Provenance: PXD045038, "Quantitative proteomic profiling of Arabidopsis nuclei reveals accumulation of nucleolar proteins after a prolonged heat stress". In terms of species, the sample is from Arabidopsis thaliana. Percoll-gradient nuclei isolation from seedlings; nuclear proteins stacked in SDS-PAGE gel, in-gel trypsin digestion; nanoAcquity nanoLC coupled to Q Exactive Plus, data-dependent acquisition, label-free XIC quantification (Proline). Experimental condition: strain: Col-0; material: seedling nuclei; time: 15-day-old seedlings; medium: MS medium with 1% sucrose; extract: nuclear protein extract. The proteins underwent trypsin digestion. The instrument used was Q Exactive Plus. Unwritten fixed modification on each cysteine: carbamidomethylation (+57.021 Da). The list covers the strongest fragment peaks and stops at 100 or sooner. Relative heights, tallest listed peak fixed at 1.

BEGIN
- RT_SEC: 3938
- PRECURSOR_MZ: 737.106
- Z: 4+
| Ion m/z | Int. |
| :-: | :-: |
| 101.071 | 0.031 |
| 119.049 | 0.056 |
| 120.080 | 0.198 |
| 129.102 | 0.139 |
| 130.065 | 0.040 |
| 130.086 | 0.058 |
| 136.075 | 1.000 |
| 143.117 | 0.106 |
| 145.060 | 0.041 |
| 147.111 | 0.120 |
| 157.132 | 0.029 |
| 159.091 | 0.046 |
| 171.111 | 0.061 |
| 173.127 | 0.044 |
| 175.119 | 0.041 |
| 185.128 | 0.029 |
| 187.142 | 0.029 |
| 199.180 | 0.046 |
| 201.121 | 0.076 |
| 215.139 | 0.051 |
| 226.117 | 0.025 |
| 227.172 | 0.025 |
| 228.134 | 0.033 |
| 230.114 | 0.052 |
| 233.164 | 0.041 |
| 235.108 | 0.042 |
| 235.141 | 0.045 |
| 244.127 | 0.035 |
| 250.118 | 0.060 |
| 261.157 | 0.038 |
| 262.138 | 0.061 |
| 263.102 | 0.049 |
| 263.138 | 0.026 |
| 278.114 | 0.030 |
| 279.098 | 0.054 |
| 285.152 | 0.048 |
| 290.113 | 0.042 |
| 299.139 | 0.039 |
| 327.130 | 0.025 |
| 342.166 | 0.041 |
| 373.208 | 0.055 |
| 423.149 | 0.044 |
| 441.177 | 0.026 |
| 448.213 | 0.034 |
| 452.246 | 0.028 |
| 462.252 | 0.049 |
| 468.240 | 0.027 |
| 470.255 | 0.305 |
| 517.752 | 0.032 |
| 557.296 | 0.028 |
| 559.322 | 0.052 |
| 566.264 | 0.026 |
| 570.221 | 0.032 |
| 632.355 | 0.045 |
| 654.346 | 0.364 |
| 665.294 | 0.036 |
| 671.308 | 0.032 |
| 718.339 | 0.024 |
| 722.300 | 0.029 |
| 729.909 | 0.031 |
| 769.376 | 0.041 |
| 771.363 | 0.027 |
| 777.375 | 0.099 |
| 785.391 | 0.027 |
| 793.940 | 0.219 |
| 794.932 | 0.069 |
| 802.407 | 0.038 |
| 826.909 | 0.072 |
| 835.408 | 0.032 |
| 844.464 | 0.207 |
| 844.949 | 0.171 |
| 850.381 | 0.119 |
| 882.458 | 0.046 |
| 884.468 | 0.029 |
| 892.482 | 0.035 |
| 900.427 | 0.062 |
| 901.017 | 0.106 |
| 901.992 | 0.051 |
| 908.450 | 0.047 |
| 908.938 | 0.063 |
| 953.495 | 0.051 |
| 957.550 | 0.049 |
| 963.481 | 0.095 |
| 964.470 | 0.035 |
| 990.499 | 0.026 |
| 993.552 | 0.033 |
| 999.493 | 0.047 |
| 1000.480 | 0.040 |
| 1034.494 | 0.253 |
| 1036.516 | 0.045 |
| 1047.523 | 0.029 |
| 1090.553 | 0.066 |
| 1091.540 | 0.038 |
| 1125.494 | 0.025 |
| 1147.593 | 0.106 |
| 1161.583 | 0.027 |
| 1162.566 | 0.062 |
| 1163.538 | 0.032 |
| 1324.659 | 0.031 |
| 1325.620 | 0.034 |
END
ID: GSYDFLGLNYYVTQYAHALDPSPPEK [0.99]
Modified residues: none; Molecular formula: C137H193N31O42; Theoretical neutral mass: 2944.3919 Da; Explained intensity: 53%; Order not fixed by the main ion series: Y3-D4, L6-Y10, T13-Q14, P24-E25
Fragment annotation:
ion	m/z
Imm-Y	136.075
y6	654.346
y4	470.255
Imm-F	120.080
y1-H2O	129.102
y1	147.111
y14 2+	777.375
y25 3+	963.481
int VT	201.121
y15 2+	826.909
y10	1090.553
int NY-CO	250.118
y1-NH3	130.086
y3	373.208
int YD	279.098
int TQ	230.114
y9	953.495
int DF	263.102
y16 2+	908.450
y8	882.458
b4	423.149
int VT-CO	173.127
b3-H2O	290.113
int YA	235.108
b2	145.060
y7	769.376
b6-H2O	665.294
int LN	228.134
b8-H2O	835.408
b5	570.221
Imm-Q	101.071
y12	1324.659
int NY	278.114
int AL-CO	157.132
int AL	185.128
y5	557.296
y4-H2O	452.246
y11	1161.583
y9-H2O 2+	468.240
int YV	263.138
int NYY	441.177
y13-NH3 2+	718.339